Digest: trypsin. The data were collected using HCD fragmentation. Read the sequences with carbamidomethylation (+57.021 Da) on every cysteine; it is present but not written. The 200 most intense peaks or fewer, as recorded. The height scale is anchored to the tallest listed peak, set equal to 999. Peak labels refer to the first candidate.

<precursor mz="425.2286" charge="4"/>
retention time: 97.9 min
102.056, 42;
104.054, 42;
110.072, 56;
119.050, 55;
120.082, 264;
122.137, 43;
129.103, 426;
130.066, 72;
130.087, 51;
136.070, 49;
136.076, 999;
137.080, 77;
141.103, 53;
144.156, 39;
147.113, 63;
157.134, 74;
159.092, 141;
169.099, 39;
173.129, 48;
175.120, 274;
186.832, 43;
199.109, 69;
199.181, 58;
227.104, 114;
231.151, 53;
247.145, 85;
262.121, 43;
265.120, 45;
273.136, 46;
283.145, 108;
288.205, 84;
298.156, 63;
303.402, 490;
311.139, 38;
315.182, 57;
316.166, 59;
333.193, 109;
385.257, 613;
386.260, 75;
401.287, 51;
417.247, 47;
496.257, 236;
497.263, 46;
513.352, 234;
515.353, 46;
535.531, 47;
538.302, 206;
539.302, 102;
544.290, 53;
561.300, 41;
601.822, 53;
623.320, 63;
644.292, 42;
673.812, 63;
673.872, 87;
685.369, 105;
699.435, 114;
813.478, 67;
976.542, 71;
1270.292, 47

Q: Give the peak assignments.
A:
y1	175.120
y2	288.205
y3	385.257
y4	513.352
y5	699.435
y6	813.478
y7	976.542
y9^2	601.822
b3	333.193
b4	496.257
y8-18^2	544.290
b3-18	315.182
b3-17	316.166
internal PE-28	199.109
internal PE	227.104
imm. E	102.056
imm. F	120.082
imm. Y	136.076
imm. W	159.092
imm. Y isotope	137.080
y3 isotope	386.260
b4 isotope	497.263

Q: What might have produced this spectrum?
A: KFGYPEYNWKPLR
Confidence: near certain, 99%

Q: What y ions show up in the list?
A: y1, y2, y3, y4, y5, y6, y7 and y9.

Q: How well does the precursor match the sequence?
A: Compared with the calculated m/z (425.2254), the error amounts to +7.5 ppm.